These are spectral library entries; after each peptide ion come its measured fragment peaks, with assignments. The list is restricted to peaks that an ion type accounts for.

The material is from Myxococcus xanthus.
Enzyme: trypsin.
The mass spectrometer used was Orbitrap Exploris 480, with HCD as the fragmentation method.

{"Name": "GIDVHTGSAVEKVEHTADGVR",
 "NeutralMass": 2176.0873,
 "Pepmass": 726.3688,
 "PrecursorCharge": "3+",
 "mz_array": [286.139, 331.208, 357.213, 369.188, 378.192, 385.208, 442.712, 446.236, 492.249, 494.273, 517.272, 522.266, 556.295, 618.320, 620.817, 623.314, 631.325, 638.340, 647.342, 669.668, 711.863, 712.364, 720.366, 755.379, 767.368, 777.896, 780.391, 819.416, 820.399, 828.420, 838.405, 884.421, 887.944, 896.951, 909.473, 923.951, 937.471, 946.482, 983.487, 1003.998, 1066.517, 1111.587, 1194.611, 1240.625],
 "intensity_array": [78, 67, 18, 6, 19, 9, 7, 6, 13, 20, 19, 33, 17, 34, 8, 24, 27, 7, 15, 31, 10, 11, 88, 45, 6, 55, 14, 11, 8, 100, 10, 52, 19, 83, 5, 17, 19, 8, 32, 18, 24, 9, 6, 8],
 "assignment": ["b3", "y3", "a4", "y7-H2O 2+", "y7 2+", "b4", "y8 2+", "y4", "y9 2+", "a5", "y5", "b5", "y10 2+", "y6", "y11 2+", "b6", "y18 3+", "b13-H2O 2+", "b13 2+", "y19 3+", "b14 2+", "b14 2+ 13C", "p-H2O 3+", "y7", "b8", "y15 2+", "b15 2+", "y16-H2O 2+", "b9-H2O", "y16 2+", "b9", "y8", "y17-H2O 2+", "y17 2+", "a10", "b18 2+", "b10", "y18 2+", "y9", "y19 2+", "b11", "y10", "b12", "y11"]}
How sure: very high, 99%

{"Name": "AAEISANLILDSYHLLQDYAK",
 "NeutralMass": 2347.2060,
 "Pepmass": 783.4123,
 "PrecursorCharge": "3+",
 "mz_array": [272.124, 273.122, 299.174, 381.213, 386.203, 733.379, 737.386, 789.912, 846.452, 846.951, 850.460, 939.001, 974.001, 975.489, 982.509, 987.527, 1039.056, 1103.570, 1150.608, 1237.610, 1352.661, 1465.747, 1578.837],
 "intensity_array": [100, 25, 14, 16, 33, 28, 28, 35, 16, 23, 19, 20, 18, 34, 99, 24, 37, 20, 17, 13, 32, 75, 30],
 "assignment": ["b3", "SAN internal", "ANL internal", "y3", "ISAN internal", "y12 2+", "y6", "y13 2+", "y14 2+", "y14 2+ 13C", "y7", "y16 2+", "y17-NH3 2+", "b18-H2O 2+", "y17 2+", "y8", "y18 2+", "y19 2+", "y9", "y10", "y11", "y12", "y13"]}
How sure: very high, 99%

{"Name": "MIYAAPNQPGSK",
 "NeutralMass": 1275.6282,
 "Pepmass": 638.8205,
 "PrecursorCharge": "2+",
 "mz_array": [277.153, 291.166, 306.145, 340.161, 348.191, 364.190, 370.211, 388.219, 399.709, 408.195, 411.196, 419.228, 451.236, 479.232, 498.265, 499.248, 516.279, 516.756, 522.274, 550.267, 581.267, 630.322, 709.362, 710.349, 727.373, 780.402, 781.388, 798.410, 869.446, 1032.509, 1145.587],
 "intensity_array": [4, 2, 15, 9, 6, 10, 3, 41, 9, 21, 3, 4, 3, 10, 2, 3, 3, 3, 4, 3, 2, 5, 2, 5, 100, 2, 2, 47, 37, 59, 3],
 "assignment": ["IY internal", "y3", "YAA internal", "PNQ internal", "IYA internal", "y7 2+", "y4-H2O", "y4", "y8 2+", "b3", "APNQ internal", "IYAA internal", "a4", "b4", "y5-H2O", "y5-NH3", "y5", "y10 2+", "a5", "b5", "PNQPGS internal", "y6", "y7-H2O", "y7-NH3", "y7", "y8-H2O", "y8-NH3", "y8", "y9", "y10", "y11"]}
How sure: very high, 99%

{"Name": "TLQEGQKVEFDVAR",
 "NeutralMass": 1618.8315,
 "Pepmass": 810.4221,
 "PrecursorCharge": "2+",
 "mz_array": [258.108, 315.129, 343.197, 345.224, 443.190, 460.252, 472.241, 511.253, 529.261, 574.806, 607.318, 630.322, 639.325, 657.319, 694.352, 694.845, 703.356, 736.362, 759.899, 785.412, 801.416, 801.912, 835.430, 884.483, 963.523, 1013.526, 1074.555, 1091.589, 1131.580, 1148.604, 1160.583, 1259.629, 1275.623, 1277.644, 1374.687, 1405.708, 1445.721],
 "intensity_array": [29, 11, 31, 74, 6, 11, 18, 6, 6, 20, 32, 12, 36, 13, 51, 93, 100, 68, 31, 10, 38, 68, 79, 21, 65, 14, 6, 21, 4, 93, 6, 7, 27, 68, 4, 25, 5],
 "assignment": ["QE internal", "QEG internal", "b3", "y3", "QEGQ internal", "y4", "b4", "b5-H2O", "b5", "y10 2+", "y5", "y11-H2O 2+", "y11 2+", "b6", "y12-H2O 2+", "y12-NH3 2+", "y12 2+", "y6", "y13 2+", "b7", "p-H2O 2+", "p-NH3 2+", "y7", "b8", "y8", "b9", "y9-NH3", "y9", "y10-NH3", "y10", "b10", "y11-H2O", "b11", "y11", "b12", "y12", "b13"]}
How sure: very high, 99%